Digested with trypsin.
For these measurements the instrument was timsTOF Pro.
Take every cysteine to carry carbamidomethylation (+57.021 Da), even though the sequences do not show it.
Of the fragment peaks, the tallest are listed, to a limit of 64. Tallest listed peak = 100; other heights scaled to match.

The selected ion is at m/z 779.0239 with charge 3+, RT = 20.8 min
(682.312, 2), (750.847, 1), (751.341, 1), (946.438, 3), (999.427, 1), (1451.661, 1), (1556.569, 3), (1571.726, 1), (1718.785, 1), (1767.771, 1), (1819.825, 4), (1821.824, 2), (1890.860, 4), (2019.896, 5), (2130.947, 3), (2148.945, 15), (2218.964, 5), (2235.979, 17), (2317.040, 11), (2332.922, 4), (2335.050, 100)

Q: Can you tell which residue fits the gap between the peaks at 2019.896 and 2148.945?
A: Gap 129.049: glutamate (E), residue mass 129.043.

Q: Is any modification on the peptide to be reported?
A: No reportable modification.

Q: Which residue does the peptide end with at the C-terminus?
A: Lysine [K].

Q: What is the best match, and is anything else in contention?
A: VSEEATFAHHNLDTEENYTK (99%)

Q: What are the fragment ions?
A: 682.312 = y11++ | 750.847 = y12++ | 999.427 = y8+ | 1451.661 = b13+ | 1571.726 = y13+ | 1718.785 = y14+ | 1819.825 = y15+ | 1890.860 = y16+ | 2019.896 = y17+ | 2130.947 = y18-H2O+ | 2148.945 = y18+ | 2218.964 = y19-NH3+ | 2235.979 = y19+ | 2335.050 = parent+

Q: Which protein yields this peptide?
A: ZP domain-containing protein (LOC110488251, A0A8C7NWB9, Oncorhynchus mykiss), residues 69 to 88 (other genes whose proteins hold it: 1).

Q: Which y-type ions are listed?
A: y8, y11, y12, y13, y14, y15, y16, y17, y18 and y19.